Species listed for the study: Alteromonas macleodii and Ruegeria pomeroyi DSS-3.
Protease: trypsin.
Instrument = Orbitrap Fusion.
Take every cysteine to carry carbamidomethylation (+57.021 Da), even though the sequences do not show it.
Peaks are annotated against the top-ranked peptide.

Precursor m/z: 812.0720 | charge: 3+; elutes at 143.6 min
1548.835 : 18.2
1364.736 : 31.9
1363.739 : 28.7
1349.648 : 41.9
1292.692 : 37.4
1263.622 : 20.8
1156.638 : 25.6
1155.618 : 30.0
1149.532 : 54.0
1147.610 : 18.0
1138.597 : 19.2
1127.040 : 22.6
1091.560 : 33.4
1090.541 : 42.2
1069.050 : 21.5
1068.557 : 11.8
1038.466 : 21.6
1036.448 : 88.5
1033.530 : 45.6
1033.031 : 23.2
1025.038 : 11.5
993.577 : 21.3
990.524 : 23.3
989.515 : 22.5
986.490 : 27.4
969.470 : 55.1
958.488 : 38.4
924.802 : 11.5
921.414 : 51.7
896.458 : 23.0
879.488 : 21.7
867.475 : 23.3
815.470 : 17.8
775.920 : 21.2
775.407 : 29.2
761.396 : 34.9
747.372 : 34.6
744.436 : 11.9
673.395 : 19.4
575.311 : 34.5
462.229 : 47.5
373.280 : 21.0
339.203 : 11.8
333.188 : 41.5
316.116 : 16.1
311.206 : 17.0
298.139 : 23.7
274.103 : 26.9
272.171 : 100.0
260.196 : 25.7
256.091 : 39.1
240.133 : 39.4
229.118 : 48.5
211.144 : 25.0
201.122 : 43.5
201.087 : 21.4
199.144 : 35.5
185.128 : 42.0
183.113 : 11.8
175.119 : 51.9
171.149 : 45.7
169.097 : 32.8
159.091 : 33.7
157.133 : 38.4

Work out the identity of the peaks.
- 175.119: y(1) +R
- 333.188: y(3) +TG
- 462.229: y(4) +E
- 575.311: y(5) +L
- 761.396: y(6) +W
- 921.414: y(7) +C
- 1036.448: y(8) +D
- 1149.532: y(9) +I
- 1349.648: y(11) +SL
- 199.144: b(2) +VV
- 747.372: b(7)
- 986.490: b(10) +PAA
- 969.470: b(10)-NH3
- 171.149: a(2)
- 240.133: PAA internal
- 339.203: PAAV internal
- 159.091: imm. W

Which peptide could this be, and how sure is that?
VVESFGQPAAVSLIDCWLETGR 0.99
Probable second peptide in the scan: AALDSSVDEAIAHYLTNYGALLK (3+), giving y(2) 260.196, y(3) 373.280, y(8) 879.488, y(11) 1292.692, y(12) 1363.739